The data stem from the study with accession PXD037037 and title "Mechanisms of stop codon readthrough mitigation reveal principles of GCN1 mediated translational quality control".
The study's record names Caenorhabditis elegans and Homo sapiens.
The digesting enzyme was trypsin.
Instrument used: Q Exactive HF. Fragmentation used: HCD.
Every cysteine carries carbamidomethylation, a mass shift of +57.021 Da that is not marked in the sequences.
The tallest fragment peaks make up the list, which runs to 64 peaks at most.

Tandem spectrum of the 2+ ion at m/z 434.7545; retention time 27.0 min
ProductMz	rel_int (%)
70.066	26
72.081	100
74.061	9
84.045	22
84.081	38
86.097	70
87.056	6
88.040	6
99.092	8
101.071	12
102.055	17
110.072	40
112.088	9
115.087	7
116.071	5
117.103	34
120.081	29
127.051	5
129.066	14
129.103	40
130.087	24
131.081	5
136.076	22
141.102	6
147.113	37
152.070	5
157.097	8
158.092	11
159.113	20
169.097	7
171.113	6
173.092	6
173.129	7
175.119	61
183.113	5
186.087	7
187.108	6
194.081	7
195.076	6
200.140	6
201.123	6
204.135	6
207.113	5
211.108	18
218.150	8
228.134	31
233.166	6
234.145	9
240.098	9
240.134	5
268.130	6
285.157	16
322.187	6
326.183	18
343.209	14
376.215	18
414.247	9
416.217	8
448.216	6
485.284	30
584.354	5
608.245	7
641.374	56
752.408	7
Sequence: VQGVAAPAR (99%)
Elemental formula: C37H65N13O11
Explained intensity: 43%
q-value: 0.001
Organism: Caenorhabditis elegans
Stretches of unproven order: V1-Q2, P7-A8
Fragment matches: [(72.081, "imm V"), (175.119, "y1"), (641.374, "y7"), (228.134, "b2"), (485.284, "y5"), (70.066, "imm P"), (84.045, "imm Q-NH3"), (326.183, "y3-NH3"), (211.108, "b2-NH3"), (285.157, "b3"), (343.209, "y3"), (101.071, "imm Q"), (158.092, "y1-NH3"), (414.247, "y4"), (112.088, "imm R-NH3"), (752.408, "y8-NH3"), (268.130, "b3-NH3"), (200.140, "a2"), (584.354, "y6"), (240.134, "int AAP")]